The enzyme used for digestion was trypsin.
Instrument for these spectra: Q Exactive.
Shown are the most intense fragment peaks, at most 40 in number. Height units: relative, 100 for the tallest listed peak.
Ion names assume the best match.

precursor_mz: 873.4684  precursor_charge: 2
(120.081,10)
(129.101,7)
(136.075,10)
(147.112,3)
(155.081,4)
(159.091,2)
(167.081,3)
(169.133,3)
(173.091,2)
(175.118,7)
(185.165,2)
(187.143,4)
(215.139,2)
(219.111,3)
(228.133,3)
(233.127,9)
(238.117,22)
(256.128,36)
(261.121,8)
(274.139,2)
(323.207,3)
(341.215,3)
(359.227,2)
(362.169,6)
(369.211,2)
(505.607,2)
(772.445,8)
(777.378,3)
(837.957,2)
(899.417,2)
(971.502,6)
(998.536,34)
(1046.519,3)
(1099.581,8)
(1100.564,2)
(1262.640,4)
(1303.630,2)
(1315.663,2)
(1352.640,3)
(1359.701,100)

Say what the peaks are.
175.118,y(1)
772.445,y(6)
998.536,y(8)
1099.581,y(9)
1262.640,y(10)
1359.701,y(11)
173.091,b(2)
274.139,b(3)
155.081,b(2)-H2O
256.128,b(3)-H2O
369.211,b(4)-H2O
187.143,internal TI-CO
215.139,internal TI
233.127,internal PY-CO
261.121,internal PY
362.169,internal PYT
136.075,immonium Y
159.091,immonium W

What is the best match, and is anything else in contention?
ATTIPYTPEWQGLLR
Confidence in the match: firm, 99%

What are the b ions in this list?
b2 and b3.

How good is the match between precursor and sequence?
Calculated m/z 873.4647 implies an error of +4.3 ppm.

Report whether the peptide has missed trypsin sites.
Missed cleavages: none.

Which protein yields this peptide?
AnmK (MEDL_815, A0A8S3PPN7), residues 41 to 55.